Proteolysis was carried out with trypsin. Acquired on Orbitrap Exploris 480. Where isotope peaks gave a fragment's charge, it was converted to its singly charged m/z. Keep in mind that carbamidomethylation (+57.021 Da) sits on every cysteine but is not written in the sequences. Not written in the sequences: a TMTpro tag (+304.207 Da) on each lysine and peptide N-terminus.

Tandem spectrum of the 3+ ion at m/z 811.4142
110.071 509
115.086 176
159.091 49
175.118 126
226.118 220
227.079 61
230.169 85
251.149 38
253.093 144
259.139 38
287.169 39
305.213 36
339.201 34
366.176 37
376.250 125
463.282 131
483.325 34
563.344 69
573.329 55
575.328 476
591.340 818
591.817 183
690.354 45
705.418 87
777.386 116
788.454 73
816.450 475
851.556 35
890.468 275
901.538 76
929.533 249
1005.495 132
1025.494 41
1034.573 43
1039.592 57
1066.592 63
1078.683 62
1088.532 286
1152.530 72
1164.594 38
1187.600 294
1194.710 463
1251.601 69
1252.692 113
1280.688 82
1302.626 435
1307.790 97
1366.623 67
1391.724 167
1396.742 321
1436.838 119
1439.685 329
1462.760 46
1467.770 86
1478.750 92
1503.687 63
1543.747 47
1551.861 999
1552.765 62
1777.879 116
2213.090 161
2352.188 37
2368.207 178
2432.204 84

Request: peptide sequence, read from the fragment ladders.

Precursor: m/z 811.4142; charge: 3+; neutral mass: 2431.221 Da.

y ladder from the C-terminus, baseline water + proton = 19.018:
y1 175.118: +156.100 = R
y ion 575.328: +400.210 = a gap (residues unknown)
y ion 690.354: +115.026 = D
y ion 777.386: +87.032 = S
y ion 890.468: +113.082 = L/I
y ion 1005.495: +115.027 = D
y ion 1152.530: +147.035 = M(+15.99)
y ion 1251.601: +99.071 = V
y ion 1366.623: +115.022 = D
y ion 1503.687: +137.064 = H
MH+ minus the last y ion: 928.54 = a gap (residues unknown)

b ladder, starting at 1.007 for a proton, read from the N-terminus:
b1 376.250: +375.243 = A with the terminal +304.21
b2 463.282: +87.032 = S
b3 591.340: +128.058 = Q
b5 816.450: +225.110 = a gap that fits P + Q (order open)
b6 929.533: +113.083 = L/I
b7 1066.592: +137.059 = H
b9 1280.688: +214.096 = a gap that fits D + V (order open)

Reading, N- to C-terminus: ASQ(225.110 Da)LHDVM[Oxidation]DLSD(400.210 Da)R (unresolved stretches are given as masses). L stands for leucine or isoleucine, which have the same mass.

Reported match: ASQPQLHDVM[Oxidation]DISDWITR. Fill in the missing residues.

PQ accounts for the 225.110 gap (calc. 225.111).
WIT accounts for the 400.210 gap (calc. 400.211).
The whole peptide comes to 2431.213 Da, against 2431.221 measured.

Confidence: 0.99
Interpreted peaks:
m/z 110.071: Imm-H
m/z 159.091: Imm-W
m/z 175.118: y1
m/z 226.118: internal-QP
m/z 251.149: internal-LH
m/z 253.093: internal-HD
m/z 259.139: y2-NH3
m/z 305.213: intact tag
m/z 339.201: internal-PQL
m/z 366.176: internal-LHD
m/z 376.250: b1
m/z 463.282: b2
m/z 563.344: a3
m/z 573.329: b3-H2O
m/z 575.328: y4
m/z 591.340: b3
m/z 690.354: y5
m/z 777.386: y6
m/z 788.454: a5
m/z 816.450: b5
m/z 890.468: y7
m/z 901.538: a6
m/z 929.533: b6
m/z 1005.495: y8
m/z 1066.592: b7
m/z 1088.532: y9-CH4SO
m/z 1152.530: y9
m/z 1164.594: b8-NH3
m/z 1187.600: y10-CH4SO
m/z 1251.601: y10
m/z 1252.692: a9
m/z 1280.688: b9
m/z 1302.626: y11-CH4SO
m/z 1366.623: y11
m/z 1439.685: y12-CH4SO
m/z 1478.750: b11-CH4SO
m/z 1503.687: y12
m/z 1552.765: y13-CH4SO
m/z 1777.879: y15-CH4SO
m/z 2432.204: prec